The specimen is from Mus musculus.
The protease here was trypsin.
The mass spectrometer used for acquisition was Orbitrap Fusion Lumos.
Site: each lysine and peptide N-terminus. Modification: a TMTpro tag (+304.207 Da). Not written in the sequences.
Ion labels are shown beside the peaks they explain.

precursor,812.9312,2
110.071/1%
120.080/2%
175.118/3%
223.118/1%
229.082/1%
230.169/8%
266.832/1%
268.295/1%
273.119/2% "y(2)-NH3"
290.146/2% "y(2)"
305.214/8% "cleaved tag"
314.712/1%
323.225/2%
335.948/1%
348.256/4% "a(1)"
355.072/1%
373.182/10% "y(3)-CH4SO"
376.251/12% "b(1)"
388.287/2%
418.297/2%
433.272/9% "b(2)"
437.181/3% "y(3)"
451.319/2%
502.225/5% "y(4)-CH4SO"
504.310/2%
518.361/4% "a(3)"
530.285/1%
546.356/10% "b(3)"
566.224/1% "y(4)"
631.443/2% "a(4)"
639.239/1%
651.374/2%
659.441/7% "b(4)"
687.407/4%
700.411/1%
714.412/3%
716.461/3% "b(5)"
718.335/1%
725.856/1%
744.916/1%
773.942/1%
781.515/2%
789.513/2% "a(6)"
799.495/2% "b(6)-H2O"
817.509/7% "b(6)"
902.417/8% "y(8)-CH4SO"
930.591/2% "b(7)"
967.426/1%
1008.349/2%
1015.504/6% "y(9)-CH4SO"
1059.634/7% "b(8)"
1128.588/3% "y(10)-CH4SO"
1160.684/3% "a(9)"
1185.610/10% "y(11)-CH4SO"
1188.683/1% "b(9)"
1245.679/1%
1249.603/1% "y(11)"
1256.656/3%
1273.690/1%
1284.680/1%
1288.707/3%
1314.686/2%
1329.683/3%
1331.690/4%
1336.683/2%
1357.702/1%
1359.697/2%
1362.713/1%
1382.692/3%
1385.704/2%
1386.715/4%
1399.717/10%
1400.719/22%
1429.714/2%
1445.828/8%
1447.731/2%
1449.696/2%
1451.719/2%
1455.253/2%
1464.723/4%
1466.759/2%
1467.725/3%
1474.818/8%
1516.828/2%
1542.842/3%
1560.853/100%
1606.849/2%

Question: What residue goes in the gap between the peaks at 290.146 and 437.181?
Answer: The gap comes to 147.035. The residue that fits is methionine (M) with oxidation, residue mass 147.035.

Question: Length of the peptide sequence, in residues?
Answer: Length: 12 residues.

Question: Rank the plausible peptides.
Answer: AGLLGTLEEM[+15.9949]RD, probability 0.99

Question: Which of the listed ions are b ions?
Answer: b1, b2, b3, b4, b5, b6, b7, b8 and b9.

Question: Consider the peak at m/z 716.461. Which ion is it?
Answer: What appears at m/z 716.461 is b(5), namely the first 5 residues (AGLLG), charge 1+.

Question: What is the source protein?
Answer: Myosin-3 (Myh3, P13541), residues 768 to 779 (not unique: other genes encoding it, 1).